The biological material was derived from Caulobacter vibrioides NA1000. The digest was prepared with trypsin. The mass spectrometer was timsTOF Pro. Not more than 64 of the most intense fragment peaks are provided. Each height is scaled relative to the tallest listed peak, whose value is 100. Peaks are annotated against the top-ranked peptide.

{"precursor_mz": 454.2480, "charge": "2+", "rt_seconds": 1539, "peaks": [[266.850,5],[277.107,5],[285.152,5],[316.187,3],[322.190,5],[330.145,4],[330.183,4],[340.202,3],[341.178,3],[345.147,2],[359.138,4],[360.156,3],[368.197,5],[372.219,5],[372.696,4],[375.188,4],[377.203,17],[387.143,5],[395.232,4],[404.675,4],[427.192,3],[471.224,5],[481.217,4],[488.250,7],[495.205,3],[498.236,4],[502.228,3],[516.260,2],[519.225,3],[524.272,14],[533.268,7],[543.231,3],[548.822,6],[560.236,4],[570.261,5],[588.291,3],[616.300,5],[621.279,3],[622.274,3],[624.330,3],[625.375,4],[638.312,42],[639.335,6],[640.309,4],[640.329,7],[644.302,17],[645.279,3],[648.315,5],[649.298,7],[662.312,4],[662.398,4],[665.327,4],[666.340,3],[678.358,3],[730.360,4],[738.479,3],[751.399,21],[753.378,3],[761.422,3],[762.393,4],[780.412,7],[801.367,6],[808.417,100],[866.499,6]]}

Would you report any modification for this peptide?
No modifications to list.

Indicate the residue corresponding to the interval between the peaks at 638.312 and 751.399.
Subtraction gives 113.087, which matches the residue mass of leucine or isoleucine (L/I) (113.084).

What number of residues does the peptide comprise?
It has 8 residues.

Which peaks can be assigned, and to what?
377.203: y3 +TEK; 524.272: y4 +F; 638.312: y5 +N; 751.399: y6 +L; 808.417: y7 +G

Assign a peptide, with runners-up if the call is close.
VGLNFTEK [99%]